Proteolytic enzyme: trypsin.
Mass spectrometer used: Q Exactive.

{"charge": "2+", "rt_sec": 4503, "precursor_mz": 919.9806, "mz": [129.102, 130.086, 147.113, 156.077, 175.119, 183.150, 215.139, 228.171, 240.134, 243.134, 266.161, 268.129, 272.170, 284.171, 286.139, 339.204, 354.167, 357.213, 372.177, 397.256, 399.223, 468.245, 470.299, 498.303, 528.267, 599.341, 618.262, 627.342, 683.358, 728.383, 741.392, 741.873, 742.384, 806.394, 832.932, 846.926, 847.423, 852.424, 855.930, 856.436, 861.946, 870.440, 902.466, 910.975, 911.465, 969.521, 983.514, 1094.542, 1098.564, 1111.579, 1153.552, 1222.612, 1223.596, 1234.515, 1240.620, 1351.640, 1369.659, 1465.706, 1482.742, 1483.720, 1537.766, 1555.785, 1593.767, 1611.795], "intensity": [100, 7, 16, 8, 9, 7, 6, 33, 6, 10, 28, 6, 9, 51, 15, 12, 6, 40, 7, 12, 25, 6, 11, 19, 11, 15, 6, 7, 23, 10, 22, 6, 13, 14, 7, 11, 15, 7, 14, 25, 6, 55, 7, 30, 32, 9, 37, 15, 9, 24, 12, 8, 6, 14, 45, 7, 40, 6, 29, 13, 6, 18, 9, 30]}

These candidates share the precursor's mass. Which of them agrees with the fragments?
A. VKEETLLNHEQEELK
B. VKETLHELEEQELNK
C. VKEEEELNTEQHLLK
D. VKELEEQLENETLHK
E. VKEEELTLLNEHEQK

D fits best. Matches among the b and y ions: 9 for A, 10 for B, 9 for C, 25 for D and 11 for E.

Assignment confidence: confident, 99%
Annotation: 147.113 is y1+ +K, 284.171 is y2+ +H, 397.256 is y3+ +L, 498.303 is y4+ +T, 627.342 is y5+ +E, 741.392 is y6+ +N, 870.440 is y7+ +E, 983.514 is y8+ +L, 1111.579 is y9+ +Q, 1240.620 is y10+ +E, 1369.659 is y11+ +E, 1482.742 is y12+ +L, 741.873 is y12++, 1611.795 is y13+ +E, 806.394 is y13++, 228.171 is b2+ +VK, 357.213 is b3+ +E, 470.299 is b4+ +L, 599.341 is b5+ +E, 728.383 is b6+ +E, 856.436 is b7+ +Q, 969.521 is b8+ +L, 1098.564 is b9+ +E, 1555.785 is b13+, 846.926 is b14++ +H, 129.102 is y1-H2O+, 130.086 is y1-NH3+, 266.161 is y2-H2O+, 852.424 is y7-H2O+, 1094.542 is y9-NH3+, 1222.612 is y10-H2O+, 1223.596 is y10-NH3+, 1351.640 is y11-H2O+, 1465.706 is y12-NH3+, 1593.767 is y13-H2O+, 339.204 is b3-H2O+, 1537.766 is b13-H2O+, 910.975 is precursor-H2O++, 911.465 is precursor-NH3++, 215.139 is int TL, 243.134 is int EL, 354.167 is int ELE-H2O, 372.177 is int ELE, 847.423 is b14++ 13C